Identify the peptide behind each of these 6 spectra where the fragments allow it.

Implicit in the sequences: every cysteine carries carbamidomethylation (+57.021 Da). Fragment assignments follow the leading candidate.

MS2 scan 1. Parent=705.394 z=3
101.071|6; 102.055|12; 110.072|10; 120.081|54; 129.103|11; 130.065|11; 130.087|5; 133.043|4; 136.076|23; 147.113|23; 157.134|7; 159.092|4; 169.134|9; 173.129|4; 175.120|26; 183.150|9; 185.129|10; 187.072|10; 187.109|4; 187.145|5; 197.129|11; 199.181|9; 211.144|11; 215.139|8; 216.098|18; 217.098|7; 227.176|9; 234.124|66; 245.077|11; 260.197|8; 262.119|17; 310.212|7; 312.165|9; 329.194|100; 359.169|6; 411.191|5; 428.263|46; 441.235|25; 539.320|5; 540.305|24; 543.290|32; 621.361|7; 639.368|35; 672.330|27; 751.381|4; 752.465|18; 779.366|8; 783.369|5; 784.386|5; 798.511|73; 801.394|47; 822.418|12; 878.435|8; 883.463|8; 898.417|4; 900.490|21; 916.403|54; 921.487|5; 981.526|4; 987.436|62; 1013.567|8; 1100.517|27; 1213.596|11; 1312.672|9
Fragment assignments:
  147.113 y1
  751.381 y7
  822.418 y8
  921.487 y9
  227.176 b2
  752.465 b7
  981.526 b9
  129.103 y1-18
  130.087 y1-17
  310.212 b3-18
  199.181 a2
Plausible peptides: {"LLTLPDVNDVLVATSTDVTK": "fairly high, 90%"}
Share of listed intensity explained: 9%
Neutral mass: 2113.160 Da
Order not fixed by the main ion series: T3-V7, N8-D9, V10-L11, T14-T19

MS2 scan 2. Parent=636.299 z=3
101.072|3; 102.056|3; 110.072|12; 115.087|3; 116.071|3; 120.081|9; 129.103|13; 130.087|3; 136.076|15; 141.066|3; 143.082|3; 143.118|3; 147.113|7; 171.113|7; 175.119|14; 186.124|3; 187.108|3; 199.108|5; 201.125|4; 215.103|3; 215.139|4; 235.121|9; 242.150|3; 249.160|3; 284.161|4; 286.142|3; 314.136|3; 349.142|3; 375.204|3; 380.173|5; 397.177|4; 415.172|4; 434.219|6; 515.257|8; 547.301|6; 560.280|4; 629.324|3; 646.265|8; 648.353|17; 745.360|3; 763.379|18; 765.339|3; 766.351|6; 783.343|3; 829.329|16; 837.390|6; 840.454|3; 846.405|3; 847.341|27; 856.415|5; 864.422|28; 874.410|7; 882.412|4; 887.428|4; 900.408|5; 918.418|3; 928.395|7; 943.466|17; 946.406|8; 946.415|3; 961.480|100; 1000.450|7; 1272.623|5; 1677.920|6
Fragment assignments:
  175.119 y1
  434.219 y3
  547.301 y4
  648.353 y5
  763.379 y6
  864.422 y7
  961.480 y8
  235.121 b2
  646.265 b5
  847.341 b7
  946.406 b8
  745.360 y6-18
  846.405 y7-18
  943.466 y8-18
  380.173 b3-18
  783.343 b7-64
  829.329 b7-18
  415.172 b7-18^2
  882.412 b8-64
  928.395 b8-18
  918.418 a8
  171.113 int PT-28
  199.108 int PT
  215.139 int TL
  314.136 int PTD
  110.072 imm H
  136.076 imm Y
Plausible peptides: {"HPYM[Oxidation]TSNVPTDTLCVR": "high, 99%"}
Share of listed intensity explained: 68%
Neutral mass: 1905.875 Da
Order not fixed by the main ion series: H1-P2, Y3-T5, S6-N7, C14-V15

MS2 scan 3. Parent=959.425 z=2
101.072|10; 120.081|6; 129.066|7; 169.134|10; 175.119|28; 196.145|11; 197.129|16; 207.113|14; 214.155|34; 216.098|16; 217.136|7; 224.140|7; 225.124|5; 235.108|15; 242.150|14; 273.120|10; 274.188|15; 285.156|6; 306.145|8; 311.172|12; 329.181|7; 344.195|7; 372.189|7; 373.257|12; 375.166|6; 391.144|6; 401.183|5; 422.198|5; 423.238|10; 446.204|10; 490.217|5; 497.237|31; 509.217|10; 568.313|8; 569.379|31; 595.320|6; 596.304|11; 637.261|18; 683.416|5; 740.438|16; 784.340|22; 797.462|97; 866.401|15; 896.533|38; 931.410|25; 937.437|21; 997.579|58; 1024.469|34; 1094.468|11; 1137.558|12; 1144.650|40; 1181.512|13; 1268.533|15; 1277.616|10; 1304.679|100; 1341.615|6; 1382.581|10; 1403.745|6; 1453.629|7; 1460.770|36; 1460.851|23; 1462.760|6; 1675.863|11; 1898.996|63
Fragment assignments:
  175.119 y1
  423.238 y3
  866.401 y8
  937.437 y9
  1024.469 y10
  1137.558 y11
  1341.615 y13
  446.204 b5
  1277.616 y13-64
  217.136 a2
  120.081 imm F
Plausible peptides: {"LMGSGMGM[Oxidation]LSAGGDVDFTR": "fairly high, 90%"}
Share of listed intensity explained: 14%
Neutral mass: 1916.835 Da
Order not fixed by the main ion series: L1-G5, G7-M8, G12-D16, F17-T18
Likely interfering peptide: SFASAANSSYFFGASCSR [z=2] - b2 235.108, b3 306.145, y4 509.217, y7 784.340, y8 931.410, y9 1094.468, y10 1181.512, y11 1268.533, y12 1382.581

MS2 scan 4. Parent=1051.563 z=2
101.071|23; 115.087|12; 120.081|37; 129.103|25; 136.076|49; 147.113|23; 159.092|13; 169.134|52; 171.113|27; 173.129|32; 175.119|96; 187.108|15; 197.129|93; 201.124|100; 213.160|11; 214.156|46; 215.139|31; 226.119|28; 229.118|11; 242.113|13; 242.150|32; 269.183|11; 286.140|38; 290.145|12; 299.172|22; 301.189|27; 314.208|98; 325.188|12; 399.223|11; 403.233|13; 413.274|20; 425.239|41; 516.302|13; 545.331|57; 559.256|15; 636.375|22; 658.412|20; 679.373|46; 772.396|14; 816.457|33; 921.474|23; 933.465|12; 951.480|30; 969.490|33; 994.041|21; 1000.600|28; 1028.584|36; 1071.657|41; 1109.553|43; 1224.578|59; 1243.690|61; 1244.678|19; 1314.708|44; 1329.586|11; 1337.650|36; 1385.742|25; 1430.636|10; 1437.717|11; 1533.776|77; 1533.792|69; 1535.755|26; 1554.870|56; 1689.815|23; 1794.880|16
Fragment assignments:
  147.113 y1
  545.331 y5
  658.412 y6
  1000.600 y10
  1071.657 y11
  1243.690 y13
  1314.708 y14
  1385.742 y15
  1689.815 y18
  201.124 b2
  314.208 b3
  413.274 b4
  129.103 y1-18
  173.129 a2
  286.140 int IGD
  399.223 int LIGD
Plausible peptides: {"SLIVSGCAAGDAGATLIGDLLK": "high, 99%"}
Share of listed intensity explained: 31%
Neutral mass: 2101.111 Da
Order not fixed by the main ion series: S1-L2, S5-C7, G10-D11, G13-L16, G18-L21

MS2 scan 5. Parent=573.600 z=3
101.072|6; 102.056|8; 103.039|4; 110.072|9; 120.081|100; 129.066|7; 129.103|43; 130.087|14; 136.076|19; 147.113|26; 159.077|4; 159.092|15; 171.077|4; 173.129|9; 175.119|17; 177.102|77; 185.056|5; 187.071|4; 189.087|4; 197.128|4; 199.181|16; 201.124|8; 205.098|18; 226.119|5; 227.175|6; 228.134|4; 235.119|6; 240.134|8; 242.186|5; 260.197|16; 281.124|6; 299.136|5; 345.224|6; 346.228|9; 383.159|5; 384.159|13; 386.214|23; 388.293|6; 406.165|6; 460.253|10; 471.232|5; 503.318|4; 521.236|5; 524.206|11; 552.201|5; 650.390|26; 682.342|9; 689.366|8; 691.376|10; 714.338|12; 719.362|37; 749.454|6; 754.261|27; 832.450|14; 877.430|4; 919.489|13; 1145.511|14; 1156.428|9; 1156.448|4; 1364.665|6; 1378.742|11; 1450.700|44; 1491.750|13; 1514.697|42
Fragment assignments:
  147.113 y1
  260.197 y2
  714.338 y12^2
  1514.697 y13
  205.098 b2
  129.103 y1-18
  130.087 y1-17
  242.186 y2-18
  682.342 y12-64^2
  1450.700 y13-64
  177.102 a2
  102.056 imm E
  120.081 imm F
Plausible peptides: {"GFSGGMRDM[Oxidation]FEEVLK": "low, 60%", "GFSGGM[Oxidation]RDMFEEVLK": "very low, 30%"}
The doubt is over which residue is modified.
Neutral mass: 1717.778 Da

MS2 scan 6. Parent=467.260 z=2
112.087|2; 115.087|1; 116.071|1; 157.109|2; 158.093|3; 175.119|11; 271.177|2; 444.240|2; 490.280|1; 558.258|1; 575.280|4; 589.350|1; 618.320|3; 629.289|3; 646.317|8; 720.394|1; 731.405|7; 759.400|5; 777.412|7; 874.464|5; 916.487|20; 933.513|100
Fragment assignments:
  175.119 y1
  490.280 y4
  589.350 y5
  720.394 y6
  777.412 y7
  444.240 b4
  575.280 b5
  646.317 b6
  759.400 b7
  157.109 y1-18
  158.093 y1-17
  271.177 y2-17
  558.258 b5-17
  629.289 b6-17
  618.320 a6
  731.405 a7
  933.513 precursor
  112.087 imm R-17
Plausible peptides: {"RGMVMALR": "high, 99%"}
Share of listed intensity explained: 85%
Neutral mass: 932.505 Da
Order not fixed by the main ion series: none

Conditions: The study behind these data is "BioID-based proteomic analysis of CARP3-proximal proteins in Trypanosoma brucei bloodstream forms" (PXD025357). The sample originates from Trypanosoma brucei. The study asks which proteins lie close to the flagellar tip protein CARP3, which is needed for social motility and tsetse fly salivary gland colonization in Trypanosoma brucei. The peptides come from proteins digested with trypsin. Spectra were acquired on Q Exactive. Where isotope peaks gave a fragment's charge, it was converted to its singly charged m/z.